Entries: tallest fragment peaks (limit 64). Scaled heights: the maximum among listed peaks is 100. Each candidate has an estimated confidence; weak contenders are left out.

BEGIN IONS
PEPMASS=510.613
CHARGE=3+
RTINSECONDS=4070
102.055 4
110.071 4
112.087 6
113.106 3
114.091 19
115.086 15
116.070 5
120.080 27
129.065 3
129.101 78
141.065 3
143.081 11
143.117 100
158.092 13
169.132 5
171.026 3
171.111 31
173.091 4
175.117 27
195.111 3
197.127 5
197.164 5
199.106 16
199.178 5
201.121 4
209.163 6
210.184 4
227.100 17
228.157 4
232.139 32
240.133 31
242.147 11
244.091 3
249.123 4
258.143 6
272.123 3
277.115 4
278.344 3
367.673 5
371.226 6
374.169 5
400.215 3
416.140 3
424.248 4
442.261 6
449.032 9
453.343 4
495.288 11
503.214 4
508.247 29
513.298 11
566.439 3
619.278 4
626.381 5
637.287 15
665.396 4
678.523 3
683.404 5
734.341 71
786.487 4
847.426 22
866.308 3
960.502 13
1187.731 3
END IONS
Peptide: GLAAEKLLPEFEGR
Confidence: firm
Modifications: none; Molecular formula: C69H112N18O21; Intensity explained: 70%; Backbone bonds with an ion: 9 of 13; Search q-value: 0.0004; From protein: Polyribonucleotide nucleotidyltransferase (pnp, Q8CJQ6); Protein positions: 300-313; Protein's organism: Streptomyces coelicolor; Residues the ladder does not order: G1-L2, A4-K6, F11-E12
Peaks accounted for: 143.117: a2, 734.341: y6, 232.139: y2, 171.111: b2, 240.133: internal EK-H2O, 508.247: y4, 175.117: y1, 120.080: imm F, 847.426: y7, 227.100: internal PE, 199.106: internal PE-CO, 637.287: y5, 115.086: internal AA-CO, 960.502: y8, 158.092: y1-NH3, 143.081: internal AA, 242.147: b3, 112.087: imm R-NH3, 258.143: internal EK, 371.226: internal EKL, 442.261: internal AEKL, 683.404: b7, 367.673: y6²⁺, 374.169: internal PEF, 619.278: y5-H2O, 665.396: b7-H2O, 249.123: internal EF-CO, 277.115: internal EF, 102.055: imm E, 400.215: internal AAEK, 272.123: internal AAE

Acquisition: The biological material was derived from Streptomyces coelicolor A3(2). Sample details: strain: A3(2); material: 70S ribosome fraction; genotype: wblC deletion mutant; treatment: tetracycline; dose: 0.25 µg/ml; time: 2 h. Cleavage enzyme: trypsin. Spectra were acquired by HCD fragmentation; the instrument was Q Exactive.